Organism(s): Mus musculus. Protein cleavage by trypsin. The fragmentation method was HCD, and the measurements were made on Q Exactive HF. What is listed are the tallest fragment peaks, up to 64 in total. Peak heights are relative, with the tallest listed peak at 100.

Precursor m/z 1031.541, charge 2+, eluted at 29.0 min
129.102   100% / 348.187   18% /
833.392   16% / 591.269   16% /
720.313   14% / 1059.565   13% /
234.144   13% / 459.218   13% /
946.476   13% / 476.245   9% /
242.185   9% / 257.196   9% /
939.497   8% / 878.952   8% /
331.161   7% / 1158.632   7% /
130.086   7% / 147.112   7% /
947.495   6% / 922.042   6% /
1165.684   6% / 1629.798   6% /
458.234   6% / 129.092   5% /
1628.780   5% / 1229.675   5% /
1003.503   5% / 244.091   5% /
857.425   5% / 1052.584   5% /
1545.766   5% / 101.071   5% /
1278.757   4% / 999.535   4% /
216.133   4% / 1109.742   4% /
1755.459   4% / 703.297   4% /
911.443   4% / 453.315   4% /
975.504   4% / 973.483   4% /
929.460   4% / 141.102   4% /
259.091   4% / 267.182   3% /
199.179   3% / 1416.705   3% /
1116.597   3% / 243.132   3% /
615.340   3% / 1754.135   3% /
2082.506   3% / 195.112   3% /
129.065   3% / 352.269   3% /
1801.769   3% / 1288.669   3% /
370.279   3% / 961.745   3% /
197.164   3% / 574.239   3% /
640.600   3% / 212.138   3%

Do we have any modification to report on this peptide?
Yes, report oxidation on M4.

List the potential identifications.
IKKM[Oxidation]EEEVLLLEDQNSK
Chance of being right: 99%
Close rivals: -

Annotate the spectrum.
147.11 (y1) | 234.14 (y2) | 348.19 (y3) | 476.25 (y4) | 591.27 (y5) | 720.31 (y6) | 833.39 (y7) | 946.48 (y8) | 1059.57 (y9) | 1158.63 (y10) | 1416.71 (y12) | 1545.77 (y13) | 242.19 (b2) | 370.28 (b3) | 1003.50 (b8) | 1116.60 (b9) | 1229.68 (b10) | 615.34 (b10^2+) | 129.10 (y1-18) | 130.09 (y1-17) | 216.13 (y2-18) | 331.16 (y3-17) | 458.23 (y4-18) | 459.22 (y4-17) | 574.24 (y5-17) | 703.30 (y6-17) | 929.46 (y8-17) | 352.27 (b3-18) | 453.32 (b4-64) | 1165.68 (b10-64) | 1278.76 (b11-64) | 999.54 (parent-64^2+) | 243.13 (internal LE) | 244.09 (internal DQ) | 257.20 (internal KK) | 259.09 (internal EE) | 101.07 (imm(Q))